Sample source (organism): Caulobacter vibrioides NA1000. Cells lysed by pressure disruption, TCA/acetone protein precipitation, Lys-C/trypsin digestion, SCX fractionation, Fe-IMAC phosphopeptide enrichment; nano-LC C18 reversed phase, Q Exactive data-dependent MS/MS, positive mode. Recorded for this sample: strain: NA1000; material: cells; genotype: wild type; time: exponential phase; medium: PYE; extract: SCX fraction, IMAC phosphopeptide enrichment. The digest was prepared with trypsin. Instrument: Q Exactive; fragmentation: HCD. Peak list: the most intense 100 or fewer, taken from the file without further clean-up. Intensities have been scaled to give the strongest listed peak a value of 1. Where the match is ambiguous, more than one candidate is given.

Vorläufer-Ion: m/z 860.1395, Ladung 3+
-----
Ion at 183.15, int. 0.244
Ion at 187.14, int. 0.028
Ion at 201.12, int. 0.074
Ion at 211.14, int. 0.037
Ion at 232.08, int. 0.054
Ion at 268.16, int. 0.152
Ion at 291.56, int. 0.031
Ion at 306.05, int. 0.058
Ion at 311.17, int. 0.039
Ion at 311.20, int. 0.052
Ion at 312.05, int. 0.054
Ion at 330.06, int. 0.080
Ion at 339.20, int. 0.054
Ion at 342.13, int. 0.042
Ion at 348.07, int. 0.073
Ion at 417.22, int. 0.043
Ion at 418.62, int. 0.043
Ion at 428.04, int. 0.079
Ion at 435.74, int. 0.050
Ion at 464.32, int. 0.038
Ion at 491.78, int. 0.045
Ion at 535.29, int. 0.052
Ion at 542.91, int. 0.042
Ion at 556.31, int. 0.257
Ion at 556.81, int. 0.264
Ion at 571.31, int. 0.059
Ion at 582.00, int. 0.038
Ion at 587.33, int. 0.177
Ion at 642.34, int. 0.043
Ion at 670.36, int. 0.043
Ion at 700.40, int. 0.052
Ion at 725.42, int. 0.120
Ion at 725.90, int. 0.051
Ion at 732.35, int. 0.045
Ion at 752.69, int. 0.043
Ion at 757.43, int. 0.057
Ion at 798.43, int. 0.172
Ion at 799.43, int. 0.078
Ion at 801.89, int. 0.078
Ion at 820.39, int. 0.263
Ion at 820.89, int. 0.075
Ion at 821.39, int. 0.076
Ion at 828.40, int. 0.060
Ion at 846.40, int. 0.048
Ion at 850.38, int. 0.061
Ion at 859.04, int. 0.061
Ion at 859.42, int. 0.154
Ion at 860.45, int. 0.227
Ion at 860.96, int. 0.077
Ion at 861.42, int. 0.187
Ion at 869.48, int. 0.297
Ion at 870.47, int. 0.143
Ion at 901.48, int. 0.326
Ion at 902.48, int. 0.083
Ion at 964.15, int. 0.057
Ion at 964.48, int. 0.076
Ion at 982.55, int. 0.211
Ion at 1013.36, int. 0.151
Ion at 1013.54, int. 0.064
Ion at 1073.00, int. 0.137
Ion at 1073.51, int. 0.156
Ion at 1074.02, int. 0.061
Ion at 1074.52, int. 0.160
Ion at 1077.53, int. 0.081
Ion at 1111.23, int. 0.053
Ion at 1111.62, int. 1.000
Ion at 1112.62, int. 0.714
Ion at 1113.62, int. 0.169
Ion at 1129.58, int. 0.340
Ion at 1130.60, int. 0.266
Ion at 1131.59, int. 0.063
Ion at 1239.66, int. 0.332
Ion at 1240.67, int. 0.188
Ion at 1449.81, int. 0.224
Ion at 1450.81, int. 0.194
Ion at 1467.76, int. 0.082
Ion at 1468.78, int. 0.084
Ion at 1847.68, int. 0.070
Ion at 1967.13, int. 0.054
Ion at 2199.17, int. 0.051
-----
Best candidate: KLEEAGAVAIM[Oxidation]PLGAPIGSGLGIQNR [90%]
Matched intensity: 60% | Bond coverage: 12 of 25 | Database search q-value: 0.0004 | Taxon: Caulobacter vibrioides | Observed mass: 2577.397 Da | Stretches of unproven order: K1-A5, G6-V8, P12-L13, G14-A15, P16-I17, G18-S19, G22-I23, Q24-R26
Peak labels: internal-PL-CO = 183.15; internal-PL = 211.14; internal-PLG = 268.16; internal-PLGA = 339.20; y3 = 417.22; b10++ = 491.78; y11++ = 556.31; y11++ isotope = 556.81; b5 = 571.31; y5 = 587.33; b13++ = 670.36; y6 = 700.40; y15++ = 725.42; y7 = 757.43; b8 = 798.43; b9 = 869.48; b9 isotope = 870.47; y9 = 901.48; y9 isotope = 902.48; b10 = 982.55; y11 = 1111.62; y11 isotope = 1112.62; y11 2nd isotope = 1113.62; b11 = 1129.58; y13 = 1239.66; y13 isotope = 1240.67; y15 = 1449.81; y15 isotope = 1450.81; b15 = 1467.76; b15 isotope = 1468.78